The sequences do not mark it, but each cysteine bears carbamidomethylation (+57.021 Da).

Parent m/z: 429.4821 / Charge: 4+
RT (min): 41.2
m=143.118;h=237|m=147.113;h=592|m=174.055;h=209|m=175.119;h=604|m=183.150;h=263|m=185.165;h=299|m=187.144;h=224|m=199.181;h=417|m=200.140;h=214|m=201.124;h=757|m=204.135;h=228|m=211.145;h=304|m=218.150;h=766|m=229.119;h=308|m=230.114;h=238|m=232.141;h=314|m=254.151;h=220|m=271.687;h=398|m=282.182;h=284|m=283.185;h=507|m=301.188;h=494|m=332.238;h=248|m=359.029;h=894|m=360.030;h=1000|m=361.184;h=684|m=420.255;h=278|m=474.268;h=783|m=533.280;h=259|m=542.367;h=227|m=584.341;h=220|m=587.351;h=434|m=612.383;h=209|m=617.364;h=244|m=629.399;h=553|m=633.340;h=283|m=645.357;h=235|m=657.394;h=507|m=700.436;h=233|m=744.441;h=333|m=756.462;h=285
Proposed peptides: {"VEGDFKGPEVDIKGPK": "90%"}
Formula: C77H123N19O25
Theoretical neutral mass: 1713.8938 Da
Error: +3.2 ppm
Source protein: Neuroblast differentiation-associated protein AHNAK isoform X20 (Ahnak, A0A9J7GVT0)
Protein positions: 3963-3978
Species: Cricetulus griseus
Labelled peaks:
147.113,y1
201.124,a2
229.119,b2
271.687,y5^2
301.188,y3
542.367,y5
584.341,y11^2
657.394,y6
756.462,y7

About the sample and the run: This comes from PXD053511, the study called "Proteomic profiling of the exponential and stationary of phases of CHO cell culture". The sample analysed here came from Cricetulus griseus. Recorded for this sample: strain: CHO-K1GS (non-antibody producing); material: cell pellet; medium: CD FortiCHO with 4 mM L-glutamine; treatment: cycloheximide before harvest; dose: 100 µg/ml for 5 min; time: 96 h (exponential phase). Proteins were proteolysed with trypsin. Run on Orbitrap Eclipse, fragmented with HCD.